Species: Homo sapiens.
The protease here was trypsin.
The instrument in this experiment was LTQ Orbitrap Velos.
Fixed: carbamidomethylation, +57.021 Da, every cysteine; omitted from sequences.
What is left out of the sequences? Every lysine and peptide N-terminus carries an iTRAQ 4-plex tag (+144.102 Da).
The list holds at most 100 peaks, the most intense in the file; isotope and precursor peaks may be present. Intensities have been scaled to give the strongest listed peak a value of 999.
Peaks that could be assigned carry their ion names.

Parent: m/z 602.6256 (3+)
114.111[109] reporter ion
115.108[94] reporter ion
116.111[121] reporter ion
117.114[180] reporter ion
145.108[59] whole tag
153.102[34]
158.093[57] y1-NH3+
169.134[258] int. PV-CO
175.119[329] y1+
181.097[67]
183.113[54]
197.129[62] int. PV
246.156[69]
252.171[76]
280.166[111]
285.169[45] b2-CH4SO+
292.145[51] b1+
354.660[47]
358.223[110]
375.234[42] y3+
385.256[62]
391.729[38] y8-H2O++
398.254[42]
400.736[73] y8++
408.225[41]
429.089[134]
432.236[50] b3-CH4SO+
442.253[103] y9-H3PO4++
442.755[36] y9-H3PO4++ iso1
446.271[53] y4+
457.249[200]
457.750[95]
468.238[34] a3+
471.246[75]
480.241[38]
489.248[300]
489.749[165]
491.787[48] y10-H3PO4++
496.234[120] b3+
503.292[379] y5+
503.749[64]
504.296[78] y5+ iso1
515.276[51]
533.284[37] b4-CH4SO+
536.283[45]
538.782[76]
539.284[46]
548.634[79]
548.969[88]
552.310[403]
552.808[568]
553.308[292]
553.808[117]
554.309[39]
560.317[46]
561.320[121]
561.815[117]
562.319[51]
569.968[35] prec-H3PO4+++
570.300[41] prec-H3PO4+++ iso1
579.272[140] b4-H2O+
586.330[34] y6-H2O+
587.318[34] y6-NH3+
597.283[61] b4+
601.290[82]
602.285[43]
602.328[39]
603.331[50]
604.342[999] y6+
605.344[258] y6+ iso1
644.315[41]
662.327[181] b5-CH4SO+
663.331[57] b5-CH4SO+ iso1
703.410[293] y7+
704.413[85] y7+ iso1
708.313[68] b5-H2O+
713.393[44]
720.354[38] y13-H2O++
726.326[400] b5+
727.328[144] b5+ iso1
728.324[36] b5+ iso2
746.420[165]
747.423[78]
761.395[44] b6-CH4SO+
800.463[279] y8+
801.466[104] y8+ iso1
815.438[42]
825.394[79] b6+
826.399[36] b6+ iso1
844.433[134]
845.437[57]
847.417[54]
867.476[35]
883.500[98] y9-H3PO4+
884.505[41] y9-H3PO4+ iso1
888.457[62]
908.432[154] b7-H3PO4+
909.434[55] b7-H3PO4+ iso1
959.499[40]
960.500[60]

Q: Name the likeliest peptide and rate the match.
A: M(ox)GFTEVT(ph)PVTGASLR, 0.99